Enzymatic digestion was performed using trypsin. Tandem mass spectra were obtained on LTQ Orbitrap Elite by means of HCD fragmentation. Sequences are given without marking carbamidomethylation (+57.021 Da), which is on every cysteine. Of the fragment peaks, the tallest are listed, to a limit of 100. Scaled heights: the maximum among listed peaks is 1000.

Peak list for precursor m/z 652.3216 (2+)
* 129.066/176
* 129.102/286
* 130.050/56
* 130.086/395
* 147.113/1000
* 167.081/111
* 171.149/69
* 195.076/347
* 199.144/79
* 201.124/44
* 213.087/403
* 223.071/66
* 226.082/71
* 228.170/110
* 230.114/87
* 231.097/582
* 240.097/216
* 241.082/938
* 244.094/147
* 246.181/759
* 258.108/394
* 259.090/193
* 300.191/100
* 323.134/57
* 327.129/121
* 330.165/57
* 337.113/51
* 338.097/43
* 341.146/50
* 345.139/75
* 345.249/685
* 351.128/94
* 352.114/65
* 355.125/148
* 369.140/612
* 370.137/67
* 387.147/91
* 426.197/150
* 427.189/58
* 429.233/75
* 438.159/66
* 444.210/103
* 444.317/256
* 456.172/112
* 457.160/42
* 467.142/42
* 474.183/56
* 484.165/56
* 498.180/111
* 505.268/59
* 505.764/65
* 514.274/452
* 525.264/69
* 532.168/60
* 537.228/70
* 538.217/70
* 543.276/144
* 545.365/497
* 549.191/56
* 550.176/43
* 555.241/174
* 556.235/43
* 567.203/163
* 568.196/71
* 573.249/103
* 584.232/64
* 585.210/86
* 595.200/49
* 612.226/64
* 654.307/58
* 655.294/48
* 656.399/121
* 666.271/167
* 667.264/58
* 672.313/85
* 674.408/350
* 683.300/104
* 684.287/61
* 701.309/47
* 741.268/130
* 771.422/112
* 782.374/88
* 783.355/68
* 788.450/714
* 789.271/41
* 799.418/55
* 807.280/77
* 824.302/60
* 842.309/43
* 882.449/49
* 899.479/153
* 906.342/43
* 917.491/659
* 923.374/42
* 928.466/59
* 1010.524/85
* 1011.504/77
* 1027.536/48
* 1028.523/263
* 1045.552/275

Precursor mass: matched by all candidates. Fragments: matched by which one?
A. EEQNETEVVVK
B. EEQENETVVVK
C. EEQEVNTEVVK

Best fit: B

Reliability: 99%
What each peak is: 147.113 y1; 246.181 y2; 345.249 y3; 444.317 y4; 545.365 y5; 674.408 y6; 788.450 y7; 917.491 y8; 1045.552 y9; 259.090 b2; 387.147 b3; 129.102 y1-H2O; 130.086 y1-NH3; 228.170 y2-H2O; 656.399 y6-H2O; 771.422 y7-NH3; 899.479 y8-H2O; 1027.536 y9-H2O; 1028.523 y9-NH3; 514.274 y9-H2O 2+; 241.082 b2-H2O; 369.140 b3-H2O; 498.180 b4-H2O; 612.226 b5-H2O; 741.268 b6-H2O; 842.309 b7-H2O; 231.097 a2; 171.149 int. VV-CO; 199.144 int. VV; 201.124 int. TV; 226.082 int. EN-H2O; 230.114 int. EQ-CO; 240.097 int. EQ-H2O; 244.094 int. EN; 258.108 int. EQ; 300.191 int. TVV; 327.129 int. NET-H2O; 330.165 int. ETV; 345.139 int. NET; 429.233 int. ETVV; 444.210 int. NETV; 474.183 int. ENET